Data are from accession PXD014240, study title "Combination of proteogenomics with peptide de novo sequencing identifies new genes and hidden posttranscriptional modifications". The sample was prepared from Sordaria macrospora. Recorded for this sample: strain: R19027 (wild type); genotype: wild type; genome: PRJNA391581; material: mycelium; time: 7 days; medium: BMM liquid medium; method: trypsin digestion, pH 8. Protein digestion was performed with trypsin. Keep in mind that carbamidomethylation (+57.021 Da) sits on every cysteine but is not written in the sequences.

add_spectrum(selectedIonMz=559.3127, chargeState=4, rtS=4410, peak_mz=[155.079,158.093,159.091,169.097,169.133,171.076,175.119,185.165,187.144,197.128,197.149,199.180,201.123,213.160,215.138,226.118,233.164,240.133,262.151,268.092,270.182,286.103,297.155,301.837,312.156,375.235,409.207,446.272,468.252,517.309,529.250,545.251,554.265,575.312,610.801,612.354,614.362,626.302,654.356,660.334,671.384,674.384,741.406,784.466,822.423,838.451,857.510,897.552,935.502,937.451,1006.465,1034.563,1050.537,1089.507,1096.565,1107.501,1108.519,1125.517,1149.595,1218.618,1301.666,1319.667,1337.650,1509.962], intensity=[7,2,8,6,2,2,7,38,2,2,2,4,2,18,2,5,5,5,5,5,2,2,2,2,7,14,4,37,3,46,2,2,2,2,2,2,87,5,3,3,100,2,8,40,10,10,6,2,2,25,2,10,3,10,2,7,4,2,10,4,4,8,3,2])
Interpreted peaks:
y(1)+ +R: 175.119
y(2)+ +S: 262.151
y(3)+ +L: 375.235
y(4)+ +A: 446.272
y(5)+ +A: 517.309
y(6)+ +P: 614.362
y(7)+ +G: 671.384
y(8)+ +L: 784.466
y(9)+ +L: 897.552
b(2)+ +VL: 213.160
b(3)+ +G: 270.182
b(5)+ +WR: 612.354
b(6)+ +E: 741.406
b(7)+ +P: 838.451
b(8)+ +P: 935.502
b(10)+ +VD: 1149.595
b(10)++: 575.312
y(1)-NH3+: 158.093
y(7)-NH3+: 654.356
b(11)-H2O+: 1218.618
b(12)-H2O+: 1319.667
b(12)-H2O++: 660.334
a(2)+: 185.165
internal PA: 169.097
internal PV-CO: 169.133
internal TL-CO: 187.144
internal PV: 197.128
internal LS: 201.123
internal TL: 215.138
internal GPA: 226.118
internal PAA: 240.133
internal GPAA: 297.155
internal PVD: 312.156
internal PPVD: 409.207
internal GWRE: 529.250
Imm-W: 159.091
Peptide call: VLGWREPPVDSTLLGPAALSR
P(correct): 0.99
Mods: none | Calculated mass: 2233.2219 Da | Precursor error: -0.1 ppm | Matched intensity: 79% | Backbone bonds with an ion: 16 of 20 | Protein match: Glutamate synthase [NADH] (SMACR_02431, A0A8S8ZNE8) | Observed mass: 2233.222 Da